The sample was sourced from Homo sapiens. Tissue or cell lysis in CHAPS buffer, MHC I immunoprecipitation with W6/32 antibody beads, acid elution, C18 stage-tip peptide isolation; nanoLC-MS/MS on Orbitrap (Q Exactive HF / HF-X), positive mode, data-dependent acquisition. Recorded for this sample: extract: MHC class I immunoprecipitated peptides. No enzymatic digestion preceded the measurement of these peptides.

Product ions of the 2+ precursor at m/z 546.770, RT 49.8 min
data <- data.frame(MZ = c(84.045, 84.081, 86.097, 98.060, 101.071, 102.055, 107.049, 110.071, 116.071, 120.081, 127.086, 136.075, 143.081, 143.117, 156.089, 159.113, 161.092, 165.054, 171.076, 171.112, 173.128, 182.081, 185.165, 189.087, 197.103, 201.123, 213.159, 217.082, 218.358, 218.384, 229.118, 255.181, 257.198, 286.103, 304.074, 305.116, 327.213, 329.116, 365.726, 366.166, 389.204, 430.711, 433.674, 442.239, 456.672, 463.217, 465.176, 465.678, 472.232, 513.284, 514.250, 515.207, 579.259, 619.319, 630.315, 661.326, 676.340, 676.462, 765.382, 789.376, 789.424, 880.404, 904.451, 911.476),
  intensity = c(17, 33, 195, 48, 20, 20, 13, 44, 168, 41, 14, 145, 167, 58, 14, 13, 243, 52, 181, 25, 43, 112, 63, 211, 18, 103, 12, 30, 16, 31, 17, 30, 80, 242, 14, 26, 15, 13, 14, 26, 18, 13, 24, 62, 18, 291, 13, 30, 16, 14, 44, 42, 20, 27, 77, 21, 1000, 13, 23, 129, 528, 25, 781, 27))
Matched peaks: [(136.075, "Y immonium"), (161.092, "a_2+"), (171.076, "b_2-H2O+"), (182.081, "y_1+"), (189.087, "b_2+"), (366.166, "y_3+"), (442.239, "b_4+"), (463.217, "y_4+"), (630.315, "b_6+"), (904.451, "y_8+")]
Best candidate: TSPRTSPSPY
Reliability: fairly high
Modified residues: none; Monoisotopic mass: 1091.5247 Da; Intensity explained: 36%; Bond coverage: 5 of 9; Protein: Arginine-fifty homeobox (ARGFX, A6NJG6); Position in protein: 157-166; Taxon: Homo sapiens; Residues whose order the peaks leave open: T1-S2, P3-R4, T5-S6, S8-P9